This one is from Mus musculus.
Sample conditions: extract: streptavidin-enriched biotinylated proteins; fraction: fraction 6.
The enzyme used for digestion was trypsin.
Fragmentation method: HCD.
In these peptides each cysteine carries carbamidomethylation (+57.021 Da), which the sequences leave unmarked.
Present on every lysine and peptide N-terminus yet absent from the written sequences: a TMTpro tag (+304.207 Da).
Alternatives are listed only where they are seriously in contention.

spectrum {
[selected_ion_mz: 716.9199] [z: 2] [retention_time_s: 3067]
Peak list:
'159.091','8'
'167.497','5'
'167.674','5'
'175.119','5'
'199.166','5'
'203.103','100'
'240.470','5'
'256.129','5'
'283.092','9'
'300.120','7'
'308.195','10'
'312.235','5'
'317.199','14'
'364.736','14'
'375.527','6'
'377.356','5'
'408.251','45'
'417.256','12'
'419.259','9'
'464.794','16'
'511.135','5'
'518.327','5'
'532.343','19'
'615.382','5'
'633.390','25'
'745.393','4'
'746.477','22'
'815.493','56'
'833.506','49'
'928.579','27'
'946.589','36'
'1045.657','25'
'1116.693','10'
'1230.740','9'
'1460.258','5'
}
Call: NITLSLVANPS
How sure: 99%
Mods: only the fixed ones
Calculated mass: 1431.8258 Da
Explained intensity: 67%
Cleavages seen: 9 of 10
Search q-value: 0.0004
Observed mass: 1431.825 Da
Termini: one end was not made by the enzyme
Order not shown by the fragments: P10-S11
Interpreted peaks:
y2	203.103
y3-NH3	300.120
b1	419.259
b2	532.343
b3-H2O	615.382
b3	633.390
b4	746.477
b5-H2O	815.493
b5	833.506
b6-H2O	928.579
b6	946.589
b7	1045.657
b8	1116.693
b9	1230.740